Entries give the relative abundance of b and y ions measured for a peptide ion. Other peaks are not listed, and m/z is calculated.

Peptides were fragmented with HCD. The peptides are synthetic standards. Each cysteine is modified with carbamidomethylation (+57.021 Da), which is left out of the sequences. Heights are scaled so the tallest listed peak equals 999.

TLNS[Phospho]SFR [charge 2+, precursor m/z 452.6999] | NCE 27
(175.119,170) "y1+"
(215.139,639) "b2+"
(322.187,220) "y2+"
(329.182,70) "b3+"
(345.634,20) "y5++"
(402.176,100) "y6++"
(576.218,100) "y4+"
(690.261,999) "y5+"
(803.345,90) "y6+"

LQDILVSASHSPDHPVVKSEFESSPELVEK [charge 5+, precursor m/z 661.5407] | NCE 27
(147.113,137) "y1+"
(242.150,999) "b2+"
(276.155,196) "y2+"
(357.177,529) "b3+"
(357.705,470) "y6++"
(375.224,137) "y3+"
(401.221,59) "y7++"
(470.261,157) "b4+"
(488.308,137) "y4+"
(583.345,59) "b5+"
(601.984,294) "y16+++"
(617.350,59) "y5+"
(647.670,98) "y17+++"
(682.346,39) "b13++"
(714.039,39) "b20+++"
(714.403,803) "y6+"
(718.364,78) "y19+++"
(747.374,137) "y20+++"
(750.876,137) "b14++"
(754.878,59) "y13++"
(793.061,118) "y21+++"
(799.402,118) "b15++"
(801.435,255) "y7+"
(804.412,78) "y14++"
(822.071,215) "y22+++"
(845.750,157) "y23+++"
(853.946,59) "y15++"
(864.098,20) "b24+++"
(874.761,901) "y24+++"
(888.467,548) "y8+"
(896.449,59) "b25+++"
(902.472,450) "y16++"
(907.784,627) "y25+++"
(939.463,78) "b26+++"
(945.478,353) "y26+++"
(971.002,98) "y17++"
(983.173,39) "y27+++"
(1017.510,157) "y9+"
(1077.042,98) "y19++"
(1120.558,78) "y20++"
(1164.578,98) "y10+"
(1363.685,39) "b13+"
(1380.653,59) "y12+"

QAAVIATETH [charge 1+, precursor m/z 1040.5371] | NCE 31
(156.077,689) "y1+"
(200.103,260) "b2+"
(257.124,729) "y2+"
(271.140,599) "b3+"
(370.208,839) "b4+"
(386.167,310) "y3+"
(483.293,270) "b5+"
(487.215,859) "y4+"
(554.330,150) "b6+"
(558.252,999) "y5+"
(655.377,80) "b7+"
(671.336,569) "y6+"
(770.404,160) "y7+"
(784.420,70) "b8+"
(841.441,130) "y8+"
(885.468,120) "b9+"
(912.479,40) "y9+"

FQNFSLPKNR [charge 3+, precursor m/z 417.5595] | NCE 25
(175.119,20) "y1+"
(257.658,180) "y4++"
(276.134,180) "b2+"
(289.162,30) "y2+"
(314.200,30) "y5++"
(357.716,80) "y6++"
(390.177,40) "b3+"
(417.257,60) "y3+"
(431.251,140) "y7++"
(488.272,999) "y8++"
(514.310,589) "y4+"
(537.246,20) "b4+"
(552.301,350) "y9++"
(624.278,20) "b5+"
(627.394,70) "y5+"
(714.426,190) "y6+"
(861.494,30) "y7+"

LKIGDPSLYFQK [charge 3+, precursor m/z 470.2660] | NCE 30
(147.113,110) "y1+"
(242.186,160) "b2+"
(264.163,50) "b5++"
(275.171,250) "y2+"
(293.155,110) "y4++"
(312.689,80) "b6++"
(349.697,20) "y5++"
(355.270,70) "b3+"
(356.205,40) "b7++"
(412.292,40) "b4+"
(412.747,20) "b8++"
(422.240,529) "y3+"
(441.740,130) "y7++"
(527.319,360) "b5+"
(585.303,999) "y4+"
(624.372,20) "b6+"
(648.353,40) "y11++"
(698.387,460) "y5+"
(711.404,450) "b7+"
(785.419,180) "y6+"
(824.488,130) "b8+"
(882.472,80) "y7+"
(987.551,20) "b9+"
(1054.520,40) "y9+"

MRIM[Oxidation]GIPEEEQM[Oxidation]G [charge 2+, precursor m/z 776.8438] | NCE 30
(223.075,340) "y2+"
(288.149,30) "b2+"
(351.133,100) "y3+"
(401.233,30) "b3+"
(537.260,30) "b9++"
(548.268,50) "b4+"
(601.781,20) "b10++"
(605.290,50) "b5+"
(665.810,40) "b11++"
(718.374,999) "b6+"
(739.328,40) "b12++"
(835.314,410) "y7+"
(944.469,140) "b8+"
(1073.512,140) "b9+"
(1202.554,170) "b10+"
(1330.613,150) "b11+"

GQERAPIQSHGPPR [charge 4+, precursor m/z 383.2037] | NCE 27
(175.119,60) "y1+"
(186.087,120) "b2+"
(213.627,30) "y4++"
(236.119,20) "b4++"
(271.638,10) "b5++"
(272.172,60) "y2+"
(282.156,230) "y5++"
(320.164,40) "b6++"
(325.672,120) "y6++"
(330.182,120) "y9+++"
(369.224,210) "y3+"
(389.701,170) "y7++"
(405.895,120) "y11+++"
(426.246,659) "y4+"
(446.243,210) "y8++"
(448.909,999) "y12+++"
(471.231,70) "b4+"
(491.595,40) "y13+++"
(494.770,220) "y9++"
(530.288,50) "y10++"
(542.268,100) "b5+"
(563.305,170) "y5+"
(581.292,10) "b11++"
(650.337,220) "y6+"
(778.395,100) "y7+"
(891.480,10) "y8+"

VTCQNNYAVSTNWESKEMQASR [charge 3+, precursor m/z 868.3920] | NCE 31
(175.119,130) "y1+"
(201.123,240) "b2+"
(262.151,80) "y2+"
(333.188,150) "y3+"
(361.154,40) "b3+"
(461.247,120) "y4+"
(468.732,70) "y8++"
(489.213,80) "b4+"
(533.253,40) "y9++"
(592.287,220) "y5+"
(603.255,40) "b5+"
(626.293,120) "y10++"
(683.314,110) "y11++"
(717.298,30) "b6+"
(721.330,330) "y6+"
(733.838,190) "y12++"
(777.354,999) "y13++"
(826.888,579) "y14++"
(849.425,110) "y7+"
(862.407,909) "y15++"
(880.362,30) "b7+"
(936.457,460) "y8+"
(943.939,440) "y16++"
(951.399,30) "b8+"
(1000.960,300) "y17++"
(1050.467,70) "b9+"
(1057.982,539) "y18++"
(1065.499,380) "y9+"
(1122.011,210) "y19++"
(1202.026,180) "y20++"
(1251.579,150) "y10+"
(1252.550,130) "y21++"
(1365.622,140) "y11+"
(1466.669,90) "y12+"
(1553.701,310) "y13+"
(1652.770,90) "y14+"
(1723.807,70) "y15+"

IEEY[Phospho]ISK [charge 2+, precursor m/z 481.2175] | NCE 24
(147.113,40) "y1+"
(234.145,60) "y2+"
(243.134,440) "b2+"
(347.229,40) "y3+"
(372.177,30) "b3+"
(424.676,40) "y6++"
(590.259,120) "y4+"
(615.206,40) "b4+"
(719.301,999) "y5+"
(728.290,20) "b5+"
(848.344,500) "y6+"

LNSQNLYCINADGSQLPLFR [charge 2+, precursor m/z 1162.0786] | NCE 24
(175.119,203) "y1+"
(228.134,34) "b2+"
(322.187,85) "y2+"
(443.225,51) "b4+"
(532.324,999) "y4+"
(557.268,85) "b5+"
(645.408,186) "y5+"
(670.352,152) "b6+"
(773.467,34) "y6+"
(833.415,102) "b7+"
(860.499,51) "y7+"
(917.520,220) "y8+"
(993.446,102) "b8+"
(1004.999,68) "y17++"
(1032.547,220) "y9+"
(1048.515,119) "y18++"
(1103.584,169) "y10+"
(1106.530,135) "b9+"
(1217.627,525) "y11+"
(1220.573,68) "b10+"
(1291.610,102) "b11+"
(1330.711,186) "y12+"
(1406.637,85) "b12+"
(1490.742,491) "y13+"
(1653.805,406) "y14+"
(1766.889,51) "y15+"
(1791.833,119) "b16+"
(1880.932,51) "y16+"

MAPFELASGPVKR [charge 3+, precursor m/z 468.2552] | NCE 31
(175.119,246) "y1+"
(203.085,344) "b2+"
(250.171,279) "y4++"
(278.682,213) "y5++"
(303.214,115) "y2+"
(322.198,246) "y6++"
(357.716,213) "y7++"
(402.282,98) "y3+"
(414.259,410) "y8++"
(478.780,573) "y9++"
(499.335,360) "y4+"
(552.314,966) "y10++"
(556.357,508) "y5+"
(576.249,16) "b5+"
(600.840,688) "y11++"
(636.359,147) "y12++"
(643.389,999) "y6+"
(714.426,966) "y7+"
(827.510,606) "y8+"
(956.552,442) "y9+"
(1103.621,197) "y10+"

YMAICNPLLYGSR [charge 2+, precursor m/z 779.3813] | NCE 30
(175.119,60) "y1+"
(262.151,10) "y2+"
(295.111,509) "b2+"
(319.172,160) "y3+"
(366.148,559) "b3+"
(403.232,20) "y7++"
(479.232,40) "b4+"
(482.236,230) "y4+"
(540.269,20) "y9++"
(595.320,130) "y5+"
(708.404,60) "y6+"
(805.457,699) "y7+"
(919.500,430) "y8+"
(1079.530,999) "y9+"
(1192.614,370) "y10+"
(1263.651,450) "y11+"
(1394.692,20) "y12+"

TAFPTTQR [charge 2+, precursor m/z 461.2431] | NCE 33
(173.092,330) "b2+"
(175.119,400) "y1+"
(301.666,320) "y5++"
(303.178,70) "y2+"
(375.201,60) "y6++"
(404.225,90) "y3+"
(417.213,50) "b4+"
(505.273,180) "y4+"
(602.326,999) "y5+"
(749.394,290) "y6+"
(820.431,40) "y7+"

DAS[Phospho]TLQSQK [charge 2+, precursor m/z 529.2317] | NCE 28
(147.113,999) "y1+"
(187.071,410) "b2+"
(275.171,160) "y2+"
(354.070,300) "b3+"
(362.203,949) "y3+"
(490.262,739) "y4+"
(568.201,110) "b5+"
(603.346,749) "y5+"
(704.394,529) "y6+"
(871.392,779) "y7+"
(942.429,180) "y8+"